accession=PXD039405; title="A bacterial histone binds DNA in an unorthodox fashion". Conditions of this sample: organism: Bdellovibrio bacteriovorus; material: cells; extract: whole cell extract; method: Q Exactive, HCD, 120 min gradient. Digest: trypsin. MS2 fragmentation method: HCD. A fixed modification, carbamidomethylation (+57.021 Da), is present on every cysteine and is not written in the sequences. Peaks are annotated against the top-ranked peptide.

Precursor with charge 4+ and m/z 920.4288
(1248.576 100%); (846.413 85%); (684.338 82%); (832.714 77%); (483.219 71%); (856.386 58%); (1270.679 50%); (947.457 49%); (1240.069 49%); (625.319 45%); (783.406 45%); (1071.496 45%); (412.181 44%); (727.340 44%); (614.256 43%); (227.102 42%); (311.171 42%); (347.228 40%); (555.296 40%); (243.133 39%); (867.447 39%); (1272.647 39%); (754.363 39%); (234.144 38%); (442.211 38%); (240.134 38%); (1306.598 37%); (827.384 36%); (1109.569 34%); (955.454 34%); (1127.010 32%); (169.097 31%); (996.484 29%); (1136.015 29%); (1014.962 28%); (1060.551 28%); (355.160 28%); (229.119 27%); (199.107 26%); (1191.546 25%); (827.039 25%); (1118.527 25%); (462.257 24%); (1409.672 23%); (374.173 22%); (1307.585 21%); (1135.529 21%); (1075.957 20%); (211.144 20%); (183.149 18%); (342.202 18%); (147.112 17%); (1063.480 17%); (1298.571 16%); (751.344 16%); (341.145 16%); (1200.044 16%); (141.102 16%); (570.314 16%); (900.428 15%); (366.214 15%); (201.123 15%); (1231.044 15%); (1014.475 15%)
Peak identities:
m/z 141.10: int. PA-CO
m/z 147.11: y1
m/z 169.10: int. PA
m/z 199.11: int. PE-CO
m/z 201.12: int. LS
m/z 227.10: int. PE
m/z 229.12: int. EV
m/z 234.14: y2
m/z 240.13: int. PAA
m/z 243.13: int. LE
m/z 311.17: int. PAAA
m/z 341.15: b4
m/z 342.20: int. LEV
m/z 347.23: y3
m/z 355.16: int. PEQ
m/z 374.17: int. MLE
m/z 412.18: b5
m/z 442.21: int. PAAAM
m/z 462.26: y4
m/z 483.22: b6
m/z 555.30: y9++
m/z 614.26: b7
m/z 625.32: y5
m/z 727.34: b8
m/z 754.36: y6
m/z 832.71: y20+++
m/z 856.39: b9
m/z 867.45: y7
m/z 900.43: y14++
m/z 955.45: b10
m/z 996.48: y8
m/z 1014.48: y16++
m/z 1071.50: y17++
m/z 1109.57: y9
m/z 1127.01: y18-NH3++
m/z 1135.53: y18++
m/z 1191.55: y19-NH3++
m/z 1200.04: y19++
m/z 1240.07: y20-NH3++
m/z 1248.58: y20++
m/z 1272.65: y10
m/z 1409.67: b14
Call: GDPAAAMLEVLDPEQNNNFQDHYLELEYDLSK
Certainty: secure
Mods: none
Formula: C161H240N40O57S
Error: +0.8 ppm
Matched intensity: 68%
Bond coverage: 23 of 31
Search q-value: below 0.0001
Measured neutral mass: 3677.686 Da
Order taken from the database: G1-A4, L11-D12, F19-H22